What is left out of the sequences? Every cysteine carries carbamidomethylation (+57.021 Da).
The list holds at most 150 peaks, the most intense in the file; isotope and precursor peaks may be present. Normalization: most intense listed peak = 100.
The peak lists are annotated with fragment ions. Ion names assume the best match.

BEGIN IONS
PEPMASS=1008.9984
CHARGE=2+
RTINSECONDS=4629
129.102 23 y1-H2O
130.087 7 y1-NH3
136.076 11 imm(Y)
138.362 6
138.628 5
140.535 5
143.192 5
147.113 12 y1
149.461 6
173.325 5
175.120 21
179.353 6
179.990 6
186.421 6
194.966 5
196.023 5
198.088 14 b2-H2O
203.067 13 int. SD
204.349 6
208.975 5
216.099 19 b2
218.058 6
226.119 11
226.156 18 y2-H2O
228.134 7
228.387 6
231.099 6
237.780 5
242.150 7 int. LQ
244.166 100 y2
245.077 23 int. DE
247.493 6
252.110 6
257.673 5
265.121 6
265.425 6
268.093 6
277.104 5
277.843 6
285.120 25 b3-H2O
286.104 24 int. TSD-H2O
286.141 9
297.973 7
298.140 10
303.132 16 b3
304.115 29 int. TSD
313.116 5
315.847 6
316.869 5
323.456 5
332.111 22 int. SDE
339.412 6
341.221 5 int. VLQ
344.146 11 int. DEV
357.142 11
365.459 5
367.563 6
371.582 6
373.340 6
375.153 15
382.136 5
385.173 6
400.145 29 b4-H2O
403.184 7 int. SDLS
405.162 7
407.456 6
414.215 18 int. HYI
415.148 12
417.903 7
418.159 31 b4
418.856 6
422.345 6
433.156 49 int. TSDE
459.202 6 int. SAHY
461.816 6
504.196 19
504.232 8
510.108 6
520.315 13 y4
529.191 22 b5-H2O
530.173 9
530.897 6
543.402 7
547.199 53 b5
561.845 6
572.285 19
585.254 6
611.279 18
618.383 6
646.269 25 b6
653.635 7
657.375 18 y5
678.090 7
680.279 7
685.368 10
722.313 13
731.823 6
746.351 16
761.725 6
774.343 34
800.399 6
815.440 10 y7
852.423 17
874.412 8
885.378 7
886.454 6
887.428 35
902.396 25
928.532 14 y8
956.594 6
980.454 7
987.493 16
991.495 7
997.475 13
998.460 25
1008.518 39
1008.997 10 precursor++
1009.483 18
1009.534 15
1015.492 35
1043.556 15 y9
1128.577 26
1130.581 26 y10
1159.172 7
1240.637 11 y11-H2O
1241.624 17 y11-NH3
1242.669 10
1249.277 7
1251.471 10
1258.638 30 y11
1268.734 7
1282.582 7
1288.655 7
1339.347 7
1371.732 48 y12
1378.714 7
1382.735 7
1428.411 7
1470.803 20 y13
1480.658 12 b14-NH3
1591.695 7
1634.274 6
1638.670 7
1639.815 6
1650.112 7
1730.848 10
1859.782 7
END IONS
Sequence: [Carbamyl]-ATSDEVLQSDLSAHYIPK (firm, 99%)
Molecular formula: C87H137N23O32
Calculated mass: 2015.9800 Da
Precursor error: +1.1 ppm
Neutral mass: 2015.982 Da

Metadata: Sample source (organism): Homo sapiens. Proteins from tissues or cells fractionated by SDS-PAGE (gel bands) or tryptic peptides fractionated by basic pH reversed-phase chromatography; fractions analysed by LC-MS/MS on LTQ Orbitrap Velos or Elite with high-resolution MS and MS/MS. Experimental condition: clinical group: histologically normal; time: fetal; material: brain; extract: basic reversed-phase peptide fractionation; method: basic reversed-phase fractionation, LTQ Orbitrap Elite; fraction: 01. Protein digestion was performed with trypsin. Method used for fragmentation: HCD.